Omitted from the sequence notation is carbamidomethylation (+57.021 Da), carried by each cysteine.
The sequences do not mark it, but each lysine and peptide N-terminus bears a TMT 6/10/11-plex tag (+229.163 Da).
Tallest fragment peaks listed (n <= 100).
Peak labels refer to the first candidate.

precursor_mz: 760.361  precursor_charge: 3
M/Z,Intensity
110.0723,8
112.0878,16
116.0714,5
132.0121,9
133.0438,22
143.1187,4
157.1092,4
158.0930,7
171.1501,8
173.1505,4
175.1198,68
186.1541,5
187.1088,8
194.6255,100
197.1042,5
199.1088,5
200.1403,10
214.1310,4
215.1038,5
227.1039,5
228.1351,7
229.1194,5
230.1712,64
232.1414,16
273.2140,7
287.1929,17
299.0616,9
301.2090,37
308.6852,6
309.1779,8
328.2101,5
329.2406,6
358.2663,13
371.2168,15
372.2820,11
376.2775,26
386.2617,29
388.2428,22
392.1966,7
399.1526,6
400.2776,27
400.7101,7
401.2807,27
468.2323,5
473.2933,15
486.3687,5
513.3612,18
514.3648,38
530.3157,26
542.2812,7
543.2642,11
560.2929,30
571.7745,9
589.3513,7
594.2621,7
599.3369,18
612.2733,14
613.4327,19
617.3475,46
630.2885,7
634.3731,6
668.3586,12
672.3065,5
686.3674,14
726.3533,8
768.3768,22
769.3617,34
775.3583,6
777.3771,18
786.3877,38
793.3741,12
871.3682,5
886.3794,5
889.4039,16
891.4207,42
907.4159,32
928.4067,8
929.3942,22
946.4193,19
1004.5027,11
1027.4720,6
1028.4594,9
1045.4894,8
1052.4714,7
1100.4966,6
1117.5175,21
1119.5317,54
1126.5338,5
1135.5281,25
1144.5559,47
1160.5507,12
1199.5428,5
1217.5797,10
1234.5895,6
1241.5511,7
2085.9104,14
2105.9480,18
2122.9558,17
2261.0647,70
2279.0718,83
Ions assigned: no assignments
Peptide: unassigned
Precursor neutral mass: 2278.061 Da

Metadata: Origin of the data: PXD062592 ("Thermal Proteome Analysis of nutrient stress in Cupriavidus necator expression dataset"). The specimen is from Cupriavidus necator H16. Recorded for this sample: strain: H16; material: cells. Digestion: trypsin. Acquisition instrument: Q Exactive. Fragment peaks have been charge-reduced to 1+ wherever their charge could be determined.